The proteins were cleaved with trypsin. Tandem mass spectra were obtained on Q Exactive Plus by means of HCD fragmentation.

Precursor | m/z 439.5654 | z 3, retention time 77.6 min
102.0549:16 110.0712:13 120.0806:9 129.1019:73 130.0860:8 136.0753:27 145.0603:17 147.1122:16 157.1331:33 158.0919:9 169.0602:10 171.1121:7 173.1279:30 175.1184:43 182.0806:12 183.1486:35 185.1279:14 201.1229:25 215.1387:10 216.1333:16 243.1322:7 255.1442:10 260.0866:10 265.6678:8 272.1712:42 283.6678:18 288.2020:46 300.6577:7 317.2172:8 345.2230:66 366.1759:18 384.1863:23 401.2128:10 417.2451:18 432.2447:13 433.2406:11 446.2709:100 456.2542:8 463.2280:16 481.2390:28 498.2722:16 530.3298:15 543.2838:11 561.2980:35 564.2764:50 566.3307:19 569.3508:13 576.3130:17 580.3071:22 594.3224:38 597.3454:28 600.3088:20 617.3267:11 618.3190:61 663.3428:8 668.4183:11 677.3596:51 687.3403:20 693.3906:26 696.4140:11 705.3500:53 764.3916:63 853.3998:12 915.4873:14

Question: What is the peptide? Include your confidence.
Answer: {"EGSKPISGDTGLR": "99%"}

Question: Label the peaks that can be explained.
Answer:
- y1, 175.1184
- y2, 288.2020
- y3, 345.2230
- y4, 446.2709
- y5, 561.2980
- y6, 618.3190
- y7, 705.3500
- y9, 915.4873
- y12^2+, 594.3224
- y1-NH3, 158.0919
- y5-H2O, 543.2838
- y6-H2O, 600.3088
- y6-H2O^2+, 300.6577
- y7-H2O, 687.3403
- b2-H2O, 169.0602
- b4-H2O, 384.1863
- b5-H2O, 481.2390
- b9-H2O, 853.3998
- a1, 102.0549
- internal GS, 145.0603
- internal GL, 171.1121
- internal IS-CO, 173.1279
- internal IS, 201.1229
- internal SK, 216.1333
- internal SGD, 260.0866

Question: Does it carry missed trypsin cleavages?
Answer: None present.

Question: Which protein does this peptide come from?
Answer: Phosphomannomutase (rfbB, Q06951), residues 117 to 129.